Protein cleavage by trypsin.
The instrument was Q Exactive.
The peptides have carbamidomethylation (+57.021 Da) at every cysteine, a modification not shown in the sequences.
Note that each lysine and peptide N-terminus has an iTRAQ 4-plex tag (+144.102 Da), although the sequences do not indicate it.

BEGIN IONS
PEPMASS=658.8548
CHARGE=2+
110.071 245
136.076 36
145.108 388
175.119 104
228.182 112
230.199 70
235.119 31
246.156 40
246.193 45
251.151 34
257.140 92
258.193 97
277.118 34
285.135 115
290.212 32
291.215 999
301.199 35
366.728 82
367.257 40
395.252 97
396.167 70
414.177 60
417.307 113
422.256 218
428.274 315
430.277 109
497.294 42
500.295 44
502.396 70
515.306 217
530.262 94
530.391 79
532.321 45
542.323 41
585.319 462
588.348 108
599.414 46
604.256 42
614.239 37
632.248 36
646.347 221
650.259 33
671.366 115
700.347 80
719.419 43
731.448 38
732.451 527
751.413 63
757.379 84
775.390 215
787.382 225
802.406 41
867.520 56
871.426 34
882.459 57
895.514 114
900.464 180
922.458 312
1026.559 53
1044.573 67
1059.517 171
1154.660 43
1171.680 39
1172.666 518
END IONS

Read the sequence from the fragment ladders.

With m/z 658.8548 and charge 2+, the precursor has a neutral mass of 1315.695 Da.

y ions in order from the C-terminus, measured from water plus a proton (19.018):
y1 291.215: +272.197 = K(+144.10)
y2 428.274: +137.059 = H
y3 515.306: +87.032 = S
y4 646.347: +131.041 = M
y5 775.390: +129.043 = E
y6 922.458: +147.068 = F
y7 1059.517: +137.059 = H
Taking the last y ion from MH+ leaves 257.19 = L/I with the terminal +144.10

The b-ion series, read from the N-terminus, with a start of 1.007 (one proton):
b1 258.193: +257.186 = L/I with the terminal +144.10
b2 395.252: +137.059 = H
b3 542.323: +147.071 = F
b4 671.366: +129.043 = E
b5 802.406: +131.040 = M
Delta mass, final b ion to full peptide (MH+ minus water): 496.29 = a gap (residues unknown)

The matched peptide is LHFEMSHK, calculated mass 1315.695 Da. Caveat: nothing in these steps tells L from I.

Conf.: high, 99%
Annotation:
Imm-H	110.071
intact tag	145.108
a1	230.199
HF-CO internal	257.140
b1	258.193
FE internal	277.118
HF internal	285.135
y1	291.215
a2	367.257
b2	395.252
HFE-H2O internal	396.167
HFE internal	414.177
y2	428.274
y3-H2O	497.294
y3	515.306
y7^2+	530.262
b3	542.323
y4	646.347
b4	671.366
y5-H2O	757.379
y5	775.390
b5	802.406
b6-H2O	871.426
y6	922.458
y7	1059.517